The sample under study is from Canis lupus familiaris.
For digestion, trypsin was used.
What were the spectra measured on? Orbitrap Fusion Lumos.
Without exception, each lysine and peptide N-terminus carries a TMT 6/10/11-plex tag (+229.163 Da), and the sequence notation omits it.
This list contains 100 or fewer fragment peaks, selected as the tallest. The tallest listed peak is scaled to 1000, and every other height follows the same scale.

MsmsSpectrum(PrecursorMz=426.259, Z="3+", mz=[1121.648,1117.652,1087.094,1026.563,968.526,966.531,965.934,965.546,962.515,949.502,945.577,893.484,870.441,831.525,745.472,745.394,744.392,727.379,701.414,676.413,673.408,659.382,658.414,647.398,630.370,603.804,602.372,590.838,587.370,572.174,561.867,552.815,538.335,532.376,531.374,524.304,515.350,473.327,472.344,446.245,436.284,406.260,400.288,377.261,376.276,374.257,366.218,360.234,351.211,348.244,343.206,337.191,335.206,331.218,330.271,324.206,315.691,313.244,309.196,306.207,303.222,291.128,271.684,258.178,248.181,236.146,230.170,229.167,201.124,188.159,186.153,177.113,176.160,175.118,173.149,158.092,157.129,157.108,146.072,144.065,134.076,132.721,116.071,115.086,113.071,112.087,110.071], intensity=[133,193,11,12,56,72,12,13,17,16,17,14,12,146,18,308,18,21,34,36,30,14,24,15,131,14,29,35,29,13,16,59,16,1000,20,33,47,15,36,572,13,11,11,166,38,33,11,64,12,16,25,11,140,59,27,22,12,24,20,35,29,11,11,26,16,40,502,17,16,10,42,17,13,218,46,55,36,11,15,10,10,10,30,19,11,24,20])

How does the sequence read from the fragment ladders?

Precursor m/z 426.259 at 3+ works out to 1275.755 Da neutral mass.

The y series is read from the C-terminus and starts from water plus a proton (19.018):
y1 175.118: +156.100 = R
y2 532.376: +357.258 = K(+229.16)
y3 647.398: +115.022 = D
y5 831.525: +184.127 = a gap, perhaps A + L/I
The last y ion falls 445.24 short of MH+, which corresponds to a gap, perhaps C + L/I, or D + T, or E + S, after taking off the terminal +229.16

b ladder from the N-terminus, baseline proton = 1.007:
b1 331.218: +330.211 = T with the terminal +229.16
b2 446.245: +115.027 = D
b4 630.370: +184.125 = a gap, perhaps A + L/I
b5 745.394: +115.024 = D
Subtracting water and the last b ion from MH+: 513.36 = a gap, perhaps K(+229.16) + R

These singly charged ions give only part of the sequence: TD[gap 184.125]DKR.

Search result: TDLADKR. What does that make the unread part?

184.125 Da is LA, whose residues add up to 184.121.
The whole peptide comes to 1275.755 Da, against 1275.755 measured.

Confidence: probable
Fragment matches: {"532.376": "y2", "446.245": "b2", "230.170": "tag ion", "745.394": "b5", "175.118": "y1", "831.525": "y5", "630.370": "b4", "331.218": "b1", "158.092": "y1-NH3", "515.350": "y2-NH3", "701.414": "y4-NH3", "602.372": "a4", "303.222": "a1", "258.178": "y2-NH3++", "112.087": "imm. R-NH3", "324.206": "y3++", "727.379": "b5-H2O", "647.398": "y3", "351.211": "y4-NH3++", "315.691": "y3-NH3++", "157.108": "y1-H2O"}